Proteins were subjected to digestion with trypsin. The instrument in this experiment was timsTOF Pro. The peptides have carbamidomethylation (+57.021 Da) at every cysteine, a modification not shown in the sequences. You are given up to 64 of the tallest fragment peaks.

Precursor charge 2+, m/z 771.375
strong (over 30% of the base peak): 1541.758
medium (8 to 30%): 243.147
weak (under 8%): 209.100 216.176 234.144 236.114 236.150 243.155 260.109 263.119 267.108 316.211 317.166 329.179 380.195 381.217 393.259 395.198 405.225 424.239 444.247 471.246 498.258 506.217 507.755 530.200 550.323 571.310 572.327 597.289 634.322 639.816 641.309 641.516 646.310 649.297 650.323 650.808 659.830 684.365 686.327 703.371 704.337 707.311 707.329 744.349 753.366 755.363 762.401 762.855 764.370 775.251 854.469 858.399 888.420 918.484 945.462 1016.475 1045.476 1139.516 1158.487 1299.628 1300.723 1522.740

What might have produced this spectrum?
KNPGTSVNFSEFSK, firm, 99%

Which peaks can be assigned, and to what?
parent (1541.76), b_2 (243.15), y_12 (1299.63), y_6 (744.35), y_5 (597.29), b_4-NH3 (380.20), b_9 (945.46), y_12²⁺ (650.32), y_13²⁺ (707.33), y_12-H2O²⁺ (641.31), parent-NH3²⁺ (762.86), y_3 (381.22), y_7 (858.40), b_10-H2O²⁺ (507.76), b_7 (684.37), b_5 (498.26), b_12-NH3²⁺ (646.31), y_2 (234.14)

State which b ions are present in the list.
b2, b5, b7 and b9.

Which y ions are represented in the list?
y2, y3, y5, y6, y7, y12 and y13.

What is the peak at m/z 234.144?
The identity of the m/z 234.144 peak is y_2: the last 2 residues (SK), charge 1+.